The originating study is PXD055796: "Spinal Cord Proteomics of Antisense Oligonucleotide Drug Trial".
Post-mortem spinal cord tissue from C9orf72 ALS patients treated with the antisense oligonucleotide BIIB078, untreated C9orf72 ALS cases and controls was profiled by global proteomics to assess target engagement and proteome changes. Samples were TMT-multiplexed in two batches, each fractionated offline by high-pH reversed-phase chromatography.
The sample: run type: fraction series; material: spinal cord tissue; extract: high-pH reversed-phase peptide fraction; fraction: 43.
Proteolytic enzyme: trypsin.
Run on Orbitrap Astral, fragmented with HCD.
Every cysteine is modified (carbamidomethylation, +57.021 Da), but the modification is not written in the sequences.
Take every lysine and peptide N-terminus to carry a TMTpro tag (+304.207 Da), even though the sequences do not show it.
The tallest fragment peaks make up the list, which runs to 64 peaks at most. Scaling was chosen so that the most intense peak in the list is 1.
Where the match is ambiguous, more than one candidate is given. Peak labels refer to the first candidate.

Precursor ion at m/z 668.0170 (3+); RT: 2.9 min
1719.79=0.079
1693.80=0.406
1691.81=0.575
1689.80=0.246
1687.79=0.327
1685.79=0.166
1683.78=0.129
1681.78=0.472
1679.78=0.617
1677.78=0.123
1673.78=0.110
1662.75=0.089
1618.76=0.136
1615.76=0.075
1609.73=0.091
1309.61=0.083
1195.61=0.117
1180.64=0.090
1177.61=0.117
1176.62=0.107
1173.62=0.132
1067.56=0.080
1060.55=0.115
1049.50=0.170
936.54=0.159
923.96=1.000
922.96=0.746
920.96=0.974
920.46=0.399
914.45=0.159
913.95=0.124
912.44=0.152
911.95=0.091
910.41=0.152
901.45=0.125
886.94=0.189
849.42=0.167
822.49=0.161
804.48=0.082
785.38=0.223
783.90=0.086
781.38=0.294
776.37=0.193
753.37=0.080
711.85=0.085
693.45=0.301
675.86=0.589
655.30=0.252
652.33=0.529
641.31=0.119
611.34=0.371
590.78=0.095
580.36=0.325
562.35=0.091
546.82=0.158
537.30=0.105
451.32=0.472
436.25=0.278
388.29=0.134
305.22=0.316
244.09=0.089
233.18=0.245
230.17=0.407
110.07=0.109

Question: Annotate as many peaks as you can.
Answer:
  675.86 y8++
  652.33 b3
  451.32 y1
  611.34 y7++
  580.36 y2
  305.22 tag ion
  693.45 y3
  781.38 b4
  436.25 b1
  655.30 b8++
  776.37 b10++
  1049.50 b6-NH3
  822.49 y4
  936.54 y5
  546.82 y6++
  910.41 b5
  537.30 b2
  590.78 b7++
  562.35 y2-H2O
  783.90 y10++
  711.85 b9++
  1309.61 b8
  804.48 y4-H2O
  753.37 a4

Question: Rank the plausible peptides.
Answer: MTDEERNELEK [secure, 99%]

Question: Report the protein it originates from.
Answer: Dystonin (DST, Q03001), residues 1506 to 1516.

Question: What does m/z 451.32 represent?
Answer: Identity of m/z 451.32: y1 - the last residue (K), charge 1+.

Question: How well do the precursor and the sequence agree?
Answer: The error is -2.1 ppm, given a calculated m/z of 668.0184.